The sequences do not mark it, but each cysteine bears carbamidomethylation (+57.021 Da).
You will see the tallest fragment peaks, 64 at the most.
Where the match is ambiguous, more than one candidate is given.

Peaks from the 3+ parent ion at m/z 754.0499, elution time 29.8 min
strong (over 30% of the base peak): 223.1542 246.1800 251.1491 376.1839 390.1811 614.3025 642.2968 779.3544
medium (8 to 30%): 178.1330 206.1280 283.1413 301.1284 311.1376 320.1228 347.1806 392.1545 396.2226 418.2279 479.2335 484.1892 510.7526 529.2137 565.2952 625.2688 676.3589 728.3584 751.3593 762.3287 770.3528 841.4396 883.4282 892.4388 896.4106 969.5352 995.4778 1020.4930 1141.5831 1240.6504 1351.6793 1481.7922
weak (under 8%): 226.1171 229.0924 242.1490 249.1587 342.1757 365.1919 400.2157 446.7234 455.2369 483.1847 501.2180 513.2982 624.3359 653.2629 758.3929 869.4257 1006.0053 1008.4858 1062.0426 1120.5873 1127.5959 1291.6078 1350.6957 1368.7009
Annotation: 246.1800: y2 +VK, 418.2279: y4 +GD, 565.2952: y5 +F, 728.3584: y6 +Y, 841.4396: y7 +L, 969.5352: y8 +K, 1141.5831: y10 +GD, 1240.6504: y11 +V, 1368.7009: y12 +Q, 1481.7922: y13 +I, 1062.0426: y18²⁺, 251.1491: b2 +HL, 365.1919: b3 +N, 479.2335: b4 +N, 642.2968: b5 +Y, 779.3544: b6 +H, 390.1811: b6²⁺, 892.4388: b7 +I, 446.7234: b7²⁺, 1020.4930: b8 +Q, 510.7526: b8²⁺, 1291.6078: b11 +VGD, 400.2157: y4-H2O, 1350.6957: y12-H2O, 1351.6793: y12-NH3, 347.1806: b3-H2O, 625.2688: b5-NH3, 762.3287: b6-NH3, 223.1542: a2, 614.3025: a5, 751.3593: a6, 229.0924: int NN, 242.1490: int IQ, 283.1413: int YF-CO, 301.1284: int YH, 311.1376: int YF, 320.1228: int FGD, 342.1757: int LNN, 392.1545: int NNY, 483.1847: int YFGD, 529.2137: int NNYH
Potential peptides: {"HLNNYHIQVGDKLYFGDVK": 0.99}
Monoisotopic mass: 2259.1437 Da
Error: -7.0 ppm
Intensity explained: 82%
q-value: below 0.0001
Protein: DKNYY family protein (Fjoh_4148, A5FCB9)
Location: 115-133
Precursor neutral mass: 2259.128 Da
Order not fixed by the main ion series: G10-D11, G16-D17, V18-K19

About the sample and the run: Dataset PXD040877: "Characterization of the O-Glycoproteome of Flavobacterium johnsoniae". The biological source of the sample is Flavobacterium johnsoniae UW101. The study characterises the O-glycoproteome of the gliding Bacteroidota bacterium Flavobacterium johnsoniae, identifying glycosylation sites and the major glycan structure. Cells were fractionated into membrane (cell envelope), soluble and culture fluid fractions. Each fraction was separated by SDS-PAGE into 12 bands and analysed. Sample details: strain: UW101; material: soluble fraction; extract: SDS-PAGE gel bands, trypsin digest. Digestion: trypsin. The measurements were made on Orbitrap Fusion Lumos.